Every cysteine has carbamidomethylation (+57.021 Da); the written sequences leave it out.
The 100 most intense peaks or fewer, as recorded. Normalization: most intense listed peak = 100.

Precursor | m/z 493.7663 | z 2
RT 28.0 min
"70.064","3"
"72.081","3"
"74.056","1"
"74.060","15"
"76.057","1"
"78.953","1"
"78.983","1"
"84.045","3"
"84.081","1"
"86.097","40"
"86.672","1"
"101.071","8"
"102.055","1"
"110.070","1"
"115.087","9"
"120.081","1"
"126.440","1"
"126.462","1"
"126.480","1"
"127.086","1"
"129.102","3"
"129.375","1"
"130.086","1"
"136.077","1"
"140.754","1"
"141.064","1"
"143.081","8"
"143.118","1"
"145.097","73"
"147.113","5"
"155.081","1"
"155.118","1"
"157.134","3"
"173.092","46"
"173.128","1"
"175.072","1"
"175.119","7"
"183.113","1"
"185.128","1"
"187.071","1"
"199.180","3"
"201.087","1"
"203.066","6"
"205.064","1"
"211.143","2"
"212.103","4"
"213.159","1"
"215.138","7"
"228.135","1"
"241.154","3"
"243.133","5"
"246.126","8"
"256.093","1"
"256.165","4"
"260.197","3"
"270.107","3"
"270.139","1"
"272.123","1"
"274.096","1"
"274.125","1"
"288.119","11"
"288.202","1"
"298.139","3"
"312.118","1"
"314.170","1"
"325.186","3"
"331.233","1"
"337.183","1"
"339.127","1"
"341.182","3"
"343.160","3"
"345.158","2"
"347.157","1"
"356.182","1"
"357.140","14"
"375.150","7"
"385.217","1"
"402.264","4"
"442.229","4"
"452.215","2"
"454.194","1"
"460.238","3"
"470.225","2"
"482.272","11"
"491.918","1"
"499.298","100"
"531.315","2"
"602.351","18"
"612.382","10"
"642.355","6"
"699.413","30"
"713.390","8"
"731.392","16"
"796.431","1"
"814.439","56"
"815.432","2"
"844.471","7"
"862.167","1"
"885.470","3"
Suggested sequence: TADSIPNIR (99%)
Modified residues: none; Chemical formula: C41H71N13O15; Error: -1.2 ppm; Share of listed intensity explained: 70%; Bonds covered: 7 of 8; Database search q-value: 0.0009; Protein match: Protein phosphatase PP2A regulatory subunit A (SMACR_01919, A0A8S8ZHQ9); Taxon: Sordaria macrospora; Precursor neutral mass: 985.518 Da
Assignments: 70.064 is Imm-P | 74.060 is a1 | 86.097 is Imm-L/I | 145.097 is a2 | 155.081 is b2-H2O | 173.092 is b2 | 175.072 is int DS-CO | 175.119 is y1 | 187.071 is int AD | 203.066 is int DS | 211.143 is int IP | 212.103 is int PN | 228.135 is int NI | 270.107 is b3-H2O | 288.119 is b3 | 288.202 is y2 | 325.186 is int IPN | 347.157 is a4 | 357.140 is b4-H2O | 375.150 is b4 | 385.217 is y3-NH3 | 470.225 is b5-H2O | 482.272 is y4-NH3 | 499.298 is y4 | 612.382 is y5 | 699.413 is y6 | 796.431 is y7-H2O | 814.439 is y7 | 885.470 is y8

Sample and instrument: organism=Sordaria macrospora. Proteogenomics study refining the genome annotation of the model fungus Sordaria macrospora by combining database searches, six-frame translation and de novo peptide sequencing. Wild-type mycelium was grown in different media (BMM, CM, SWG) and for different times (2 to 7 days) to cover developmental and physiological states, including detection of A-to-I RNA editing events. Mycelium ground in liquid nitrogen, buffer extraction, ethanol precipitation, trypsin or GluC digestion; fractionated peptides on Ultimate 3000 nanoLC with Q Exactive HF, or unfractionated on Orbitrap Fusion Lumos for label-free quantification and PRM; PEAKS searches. The proteins had been digested by trypsin.